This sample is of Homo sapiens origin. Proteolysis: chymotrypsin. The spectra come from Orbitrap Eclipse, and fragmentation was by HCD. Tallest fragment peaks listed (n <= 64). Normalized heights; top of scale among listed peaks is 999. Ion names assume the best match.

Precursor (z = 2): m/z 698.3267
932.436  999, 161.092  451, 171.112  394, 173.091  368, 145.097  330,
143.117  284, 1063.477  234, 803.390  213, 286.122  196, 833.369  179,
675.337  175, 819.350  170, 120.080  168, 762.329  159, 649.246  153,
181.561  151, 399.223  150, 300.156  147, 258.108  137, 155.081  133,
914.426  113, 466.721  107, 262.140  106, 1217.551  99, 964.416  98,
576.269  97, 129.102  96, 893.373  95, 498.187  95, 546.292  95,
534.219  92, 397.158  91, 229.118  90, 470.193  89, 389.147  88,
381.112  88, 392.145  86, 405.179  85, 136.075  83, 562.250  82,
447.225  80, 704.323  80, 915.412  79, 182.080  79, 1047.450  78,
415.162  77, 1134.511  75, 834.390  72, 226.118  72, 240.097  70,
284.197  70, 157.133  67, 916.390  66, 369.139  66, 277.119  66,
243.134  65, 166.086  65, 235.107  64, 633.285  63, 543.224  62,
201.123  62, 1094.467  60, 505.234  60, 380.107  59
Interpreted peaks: 161.092 -> y2; 262.140 -> y3; 171.112 -> b2; 284.197 -> b3; 399.223 -> b4; 546.292 -> b5; 675.337 -> b6; 803.390 -> b7; 932.436 -> b8; 1063.477 -> b9; 1134.511 -> b10; 914.426 -> b8-H2O; 915.412 -> b8-NH3; 1217.551 -> b11-H2O; 143.117 -> a2; 145.097 -> internal AT-CO; 155.081 -> internal AT-H2O; 173.091 -> internal AT; 201.123 -> internal LD-CO; 229.118 -> internal LD; 240.097 -> internal EQ-H2O; 258.108 -> internal EQ; 277.119 -> internal FE; 300.156 -> internal ALD; 389.147 -> internal QEM; 392.145 -> internal DFE; 405.179 -> internal FEQ; 447.225 -> internal ALDF; 534.219 -> internal FEQE; 120.080 -> immonium F
Match: VALDFEQEMATAA (high)
Mass error: +0.0 ppm
Explained intensity: 63%
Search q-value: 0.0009
Precursor neutral mass: 1394.639 Da